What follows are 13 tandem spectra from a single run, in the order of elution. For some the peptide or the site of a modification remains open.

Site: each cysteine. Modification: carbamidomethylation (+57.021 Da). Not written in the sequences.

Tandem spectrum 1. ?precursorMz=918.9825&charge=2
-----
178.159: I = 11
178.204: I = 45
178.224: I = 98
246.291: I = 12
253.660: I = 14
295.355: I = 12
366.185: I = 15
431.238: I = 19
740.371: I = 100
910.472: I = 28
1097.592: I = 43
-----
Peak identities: 431.24 (y3 +QQR), 740.37 (y6 +PPD), 910.47 (y8 +GI), 1097.59 (b9)
Peptide call: AKIQDK(gg)EGIPPDQQR - 40%; AK(gg)IQDKEGIPPDQQR - 15%
The peaks do not settle the modification site.
Neutral mass: 1835.950 Da

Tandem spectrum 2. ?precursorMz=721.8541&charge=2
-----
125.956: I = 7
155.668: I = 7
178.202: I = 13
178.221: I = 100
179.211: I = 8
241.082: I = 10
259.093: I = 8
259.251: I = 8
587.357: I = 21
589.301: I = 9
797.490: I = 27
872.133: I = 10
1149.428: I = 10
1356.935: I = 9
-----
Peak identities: 587.36 (y4), 797.49 (y6 +PL), 259.09 (b2 +EE), 241.08 (b2-H2O)
Peptide call: EEEEEPLPTK(gg)K - 85%
Elemental formula: C61H99N15O25; Monoisotopic mass: 1441.6937 Da; Explained intensity: 27%; Taxon: Homo sapiens; Neutral mass: 1441.694 Da

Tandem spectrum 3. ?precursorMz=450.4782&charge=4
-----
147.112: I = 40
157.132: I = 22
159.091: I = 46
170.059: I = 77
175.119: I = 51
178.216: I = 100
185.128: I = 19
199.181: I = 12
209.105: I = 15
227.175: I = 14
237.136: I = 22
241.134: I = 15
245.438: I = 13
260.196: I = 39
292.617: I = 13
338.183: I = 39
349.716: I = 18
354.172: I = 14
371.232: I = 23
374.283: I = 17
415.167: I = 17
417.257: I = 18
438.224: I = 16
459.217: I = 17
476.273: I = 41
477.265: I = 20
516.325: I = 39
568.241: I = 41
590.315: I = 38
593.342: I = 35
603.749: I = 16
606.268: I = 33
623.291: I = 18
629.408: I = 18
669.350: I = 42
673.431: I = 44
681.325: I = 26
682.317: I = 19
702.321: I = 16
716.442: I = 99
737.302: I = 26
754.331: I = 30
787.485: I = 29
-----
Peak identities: 147.11 (y1 +K), 260.20 (y2 +L), 476.27 (y4 +SE), 590.32 (y5 +N), 623.29 (b5), 754.33 (b6 +M), 371.23 (y3-H2O), 159.09 (Imm-W)
Peptide call: WVHAEMVNK(gg)NSELK - 90%
Elemental formula: C78H123N23O24S; Monoisotopic mass: 1797.8832 Da; Explained intensity: 21%; Taxon: Homo sapiens; Neutral mass: 1797.884 Da

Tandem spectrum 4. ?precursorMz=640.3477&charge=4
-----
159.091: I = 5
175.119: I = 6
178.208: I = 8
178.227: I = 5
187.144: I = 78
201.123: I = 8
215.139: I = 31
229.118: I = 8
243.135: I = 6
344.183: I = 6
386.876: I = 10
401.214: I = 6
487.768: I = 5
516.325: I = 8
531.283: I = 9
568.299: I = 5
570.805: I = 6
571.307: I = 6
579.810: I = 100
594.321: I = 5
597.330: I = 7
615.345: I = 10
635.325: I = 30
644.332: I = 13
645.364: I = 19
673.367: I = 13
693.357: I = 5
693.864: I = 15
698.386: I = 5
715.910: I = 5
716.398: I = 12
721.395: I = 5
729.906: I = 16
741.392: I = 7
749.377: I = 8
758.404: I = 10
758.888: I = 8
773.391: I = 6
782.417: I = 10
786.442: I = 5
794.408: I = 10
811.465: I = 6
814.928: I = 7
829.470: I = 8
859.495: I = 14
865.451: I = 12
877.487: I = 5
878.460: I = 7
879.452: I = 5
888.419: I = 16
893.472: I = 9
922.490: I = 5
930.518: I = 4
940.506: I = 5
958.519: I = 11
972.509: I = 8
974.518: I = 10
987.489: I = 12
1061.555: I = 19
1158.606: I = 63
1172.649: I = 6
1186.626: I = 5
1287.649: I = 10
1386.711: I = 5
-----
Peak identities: 773.39 (y6), 888.42 (y7 +D), 987.49 (y8 +V), 877.49 (b7), 673.37 (b11++), 729.91 (b12++ +I), 786.44 (b13++ +L), 721.40 (b12-NH3++)
Peptide call: GVIHK(gg)DLKPENILVDNDFHIK - 85%; GVIHKDLK(gg)PENILVDNDFHIK - 5%
The peaks do not settle the modification site.
Elemental formula: C115H184N32O34; Monoisotopic mass: 2557.3653 Da; Explained intensity: 10%; Taxon: Homo sapiens; Neutral mass: 2557.362 Da

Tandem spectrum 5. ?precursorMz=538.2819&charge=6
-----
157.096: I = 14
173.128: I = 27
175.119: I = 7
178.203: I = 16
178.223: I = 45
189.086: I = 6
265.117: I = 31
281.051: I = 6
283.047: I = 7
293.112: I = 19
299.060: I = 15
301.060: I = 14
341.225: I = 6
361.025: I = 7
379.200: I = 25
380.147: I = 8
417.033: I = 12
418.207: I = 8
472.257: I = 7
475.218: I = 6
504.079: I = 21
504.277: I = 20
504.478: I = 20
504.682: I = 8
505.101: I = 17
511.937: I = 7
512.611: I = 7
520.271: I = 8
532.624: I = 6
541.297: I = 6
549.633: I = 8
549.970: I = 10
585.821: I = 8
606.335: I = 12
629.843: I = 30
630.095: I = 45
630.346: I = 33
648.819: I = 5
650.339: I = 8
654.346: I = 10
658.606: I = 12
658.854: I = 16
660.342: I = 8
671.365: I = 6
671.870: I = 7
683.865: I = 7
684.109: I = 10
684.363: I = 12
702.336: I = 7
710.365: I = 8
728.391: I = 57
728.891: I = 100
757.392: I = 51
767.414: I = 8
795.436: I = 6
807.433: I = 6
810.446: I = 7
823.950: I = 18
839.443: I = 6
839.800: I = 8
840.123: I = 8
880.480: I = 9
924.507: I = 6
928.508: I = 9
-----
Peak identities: 175.12 (y1 +R), 418.21 (y3 +QD), 660.34 (y5 +NK), 757.39 (y6 +P), 379.20 (y6++), 795.44 (y13++), 630.35 (y15+++ +GK(gg)), 839.44 (y21+++), 293.11 (b2 +YE), 380.15 (b3 +S), 475.22 (b4-H2O), 265.12 (a2), 541.30 (PSKLD internal)
Peptide call: YESLTDPSKLDSGK(gg)ELHINLIPNKQDR - 45%; YESLTDPSK(gg)LDSGKELHINLIPNKQDR - 45%
The peaks do not settle the modification site.
Taxon: Homo sapiens; Neutral mass: 3223.648 Da

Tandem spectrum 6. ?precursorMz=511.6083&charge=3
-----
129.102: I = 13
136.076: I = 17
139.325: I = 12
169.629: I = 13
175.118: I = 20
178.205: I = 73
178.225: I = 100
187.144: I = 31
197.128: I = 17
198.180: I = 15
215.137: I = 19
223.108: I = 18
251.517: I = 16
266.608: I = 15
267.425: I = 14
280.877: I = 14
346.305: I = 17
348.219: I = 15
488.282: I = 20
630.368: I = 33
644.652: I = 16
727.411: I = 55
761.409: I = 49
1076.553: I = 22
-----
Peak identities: 175.12 (y1 +R), 630.37 (y4 +NK(gg)V), 761.41 (y5 +M), 1076.55 (y8 +DSI), 215.14 (a2)
Peptide call: ELTIDSIMNK(gg)VR - 90%
Elemental formula: C64H113N19O22S; Monoisotopic mass: 1531.8028 Da; Explained intensity: 23%; Taxon: Homo sapiens; Neutral mass: 1531.803 Da

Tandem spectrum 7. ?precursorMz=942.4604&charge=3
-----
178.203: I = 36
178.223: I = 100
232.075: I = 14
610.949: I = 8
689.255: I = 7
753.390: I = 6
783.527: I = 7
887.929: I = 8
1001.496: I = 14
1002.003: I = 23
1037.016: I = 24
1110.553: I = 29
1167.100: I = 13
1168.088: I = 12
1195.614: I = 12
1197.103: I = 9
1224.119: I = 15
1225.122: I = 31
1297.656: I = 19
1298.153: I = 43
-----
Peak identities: 887.93 (y15++), 1001.50 (y17++ +NL), 1037.02 (y18++ +A), 1110.55 (y19++ +F), 1167.10 (y20++ +L), 1195.61 (y21++ +G), 1224.12 (y22++ +G), 1297.66 (y23++ +F), 232.08 (b2 +AC), 1002.00 (y17++ isotope), 1298.15 (y23++ isotope)
Peptide call: ACFGGLFANLIRPGDAK(gg)AVCGEMTR - 90%
Elemental formula: C120H193N37O36S3; Monoisotopic mass: 2824.3571 Da; Explained intensity: 50%; Taxon: Homo sapiens; Neutral mass: 2824.359 Da

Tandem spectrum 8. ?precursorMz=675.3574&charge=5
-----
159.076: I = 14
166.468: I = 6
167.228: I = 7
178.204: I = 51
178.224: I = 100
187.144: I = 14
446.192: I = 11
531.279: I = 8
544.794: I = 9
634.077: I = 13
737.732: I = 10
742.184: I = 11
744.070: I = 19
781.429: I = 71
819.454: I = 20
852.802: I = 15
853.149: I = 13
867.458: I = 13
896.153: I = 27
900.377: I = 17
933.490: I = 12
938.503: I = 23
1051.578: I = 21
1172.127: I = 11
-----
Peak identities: 867.46 (y7), 938.50 (y8 +A), 1051.58 (y9 +L), 781.43 (y20+++), 852.80 (y22+++ +TI), 159.08 (b2 +TG), 446.19 (b5 +ETG)
Peptide call: TGETGIEETILEGHLGVTK(gg)ELLAFQTSEKK - 60%
Neutral mass: 3371.751 Da

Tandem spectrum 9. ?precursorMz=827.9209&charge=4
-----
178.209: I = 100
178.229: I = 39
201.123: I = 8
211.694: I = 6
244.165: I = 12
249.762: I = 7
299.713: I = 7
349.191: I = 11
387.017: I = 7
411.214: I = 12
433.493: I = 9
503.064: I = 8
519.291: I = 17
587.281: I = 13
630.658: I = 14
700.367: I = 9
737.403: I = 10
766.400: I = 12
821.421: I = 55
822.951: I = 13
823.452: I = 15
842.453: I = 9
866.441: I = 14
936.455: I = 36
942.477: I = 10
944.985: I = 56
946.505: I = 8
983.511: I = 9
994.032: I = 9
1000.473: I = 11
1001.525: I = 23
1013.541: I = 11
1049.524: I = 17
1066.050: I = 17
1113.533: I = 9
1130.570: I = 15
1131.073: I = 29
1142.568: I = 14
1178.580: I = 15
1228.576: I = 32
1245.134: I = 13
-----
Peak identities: 349.19 (y3 +MAK), 821.42 (y7), 411.21 (y7++), 936.46 (y8 +D), 1049.52 (y9 +L), 1178.58 (y10 +E), 766.40 (b13++), 822.95 (b14++ +I), 944.99 (b16++ +ED), 1001.53 (b17++ +L), 1066.05 (b18++ +E), 1130.57 (b19++ +E), 201.12 (y2-NH3), 823.45 (b14++ isotope), 1131.07 (b19++ isotope)
Peptide call: KTELGAKAFK(gg)DIDIEDLEELDPDFIMAK - 40%; KTELGAK(gg)AFKDIDIEDLEELDPDFIMAK - 25%; K(gg)TELGAKAFKDIDIEDLEELDPDFIMAK - 20%
The peaks do not settle the modification site.
Taxon: Homo sapiens; Neutral mass: 3307.654 Da

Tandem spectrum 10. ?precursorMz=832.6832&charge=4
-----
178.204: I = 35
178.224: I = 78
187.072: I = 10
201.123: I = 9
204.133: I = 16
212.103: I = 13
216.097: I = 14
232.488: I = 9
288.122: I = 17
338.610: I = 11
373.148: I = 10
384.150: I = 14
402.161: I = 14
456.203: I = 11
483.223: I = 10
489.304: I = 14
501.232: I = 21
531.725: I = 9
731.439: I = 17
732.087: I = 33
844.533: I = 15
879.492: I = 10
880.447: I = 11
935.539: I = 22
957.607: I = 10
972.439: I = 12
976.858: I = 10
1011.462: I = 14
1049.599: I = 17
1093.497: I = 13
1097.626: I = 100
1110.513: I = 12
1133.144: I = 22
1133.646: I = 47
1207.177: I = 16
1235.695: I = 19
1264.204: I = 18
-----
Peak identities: 204.13 (y2 +GK), 489.30 (y5 +TAI), 731.44 (y6 +K(gg)), 844.53 (y7 +L), 957.61 (y8 +L), 935.54 (y16++), 1097.63 (y19++ +PNI), 732.09 (y19+++), 1133.14 (y20++ +A), 187.07 (b2 +DA), 288.12 (b3 +T), 402.16 (b4 +N), 501.23 (b5 +V), 384.15 (b4-H2O), 483.22 (b5-H2O), 212.10 (PN internal), 216.10 (TN internal), 1133.65 (y20++ isotope)
Peptide call: DATNVGDEGGFAPNILENKEGLELLK(gg)TAIGK - 90%
Elemental formula: C144H235N39O51; Monoisotopic mass: 3326.6994 Da; Explained intensity: 56%; Taxon: Homo sapiens; Neutral mass: 3326.704 Da

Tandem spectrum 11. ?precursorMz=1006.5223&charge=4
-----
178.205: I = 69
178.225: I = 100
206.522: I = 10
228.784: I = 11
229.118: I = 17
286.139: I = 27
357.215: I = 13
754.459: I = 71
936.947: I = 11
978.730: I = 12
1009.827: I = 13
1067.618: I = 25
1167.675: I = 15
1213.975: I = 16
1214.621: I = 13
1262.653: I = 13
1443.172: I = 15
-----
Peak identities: 754.46 (y7), 1067.62 (y10 +EAI), 1167.68 (y20++), 229.12 (b2 +DL), 286.14 (b3 +G)
Peptide call: DLGVTDVLCEACDQLGWTKPTK(gg)IQIEAIPLALQGR - 35%; DLGVTDVLCEACDQLGWTK(gg)PTKIQIEAIPLALQGR - 20%
The peaks do not settle the modification site.
Neutral mass: 4022.060 Da

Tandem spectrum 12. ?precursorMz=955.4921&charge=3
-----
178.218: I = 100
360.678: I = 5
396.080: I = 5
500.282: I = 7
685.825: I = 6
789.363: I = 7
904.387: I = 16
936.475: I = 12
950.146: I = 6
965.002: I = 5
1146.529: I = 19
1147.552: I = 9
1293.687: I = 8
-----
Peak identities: 500.28 (y4), 789.36 (y6 +EC), 904.39 (y7 +D), 1146.53 (y8 +K(gg)), 965.00 (y15++), 936.48 (b8), 1293.69 (b11 +PLF), 685.83 (y10-NH3++)
Peptide call: DNTIEHLLPLFLAQLK(gg)DECPEVR - 90%
Elemental formula: C126H202N34O40S; Monoisotopic mass: 2863.4538 Da; Explained intensity: 39%; Taxon: Homo sapiens; Neutral mass: 2863.454 Da

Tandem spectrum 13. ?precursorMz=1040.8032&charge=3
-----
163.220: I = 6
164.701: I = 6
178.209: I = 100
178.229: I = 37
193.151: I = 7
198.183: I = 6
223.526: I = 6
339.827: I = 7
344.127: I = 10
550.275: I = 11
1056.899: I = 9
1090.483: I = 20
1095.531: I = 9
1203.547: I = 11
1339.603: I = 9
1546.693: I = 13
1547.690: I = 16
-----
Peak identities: 550.28 (y6), 1090.48 (y10), 1203.55 (y11 +I), 1546.69 (y14 +PMD), 1339.60 (y26++), 344.13 (PMD internal), 1547.69 (y14 isotope)
Peptide call: GGEQAIK(gg)EGGAGGGFGSPMDIFDMFFGGGGR - 60%
Neutral mass: 3119.388 Da

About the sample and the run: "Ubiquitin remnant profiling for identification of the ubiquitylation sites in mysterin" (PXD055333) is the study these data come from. Sample: Homo sapiens. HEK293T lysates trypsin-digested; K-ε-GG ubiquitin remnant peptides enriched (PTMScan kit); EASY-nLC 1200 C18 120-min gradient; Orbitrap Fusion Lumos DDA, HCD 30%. Sample details: strain: HEK293T; material: cells; genotype: mysterin RING finger mutant (H4014N) overexpression; extract: K-ε-GG ubiquitin remnant peptide enrichment. Proteolysis was carried out with trypsin. The spectra come from Orbitrap Fusion Lumos, and fragmentation was by HCD.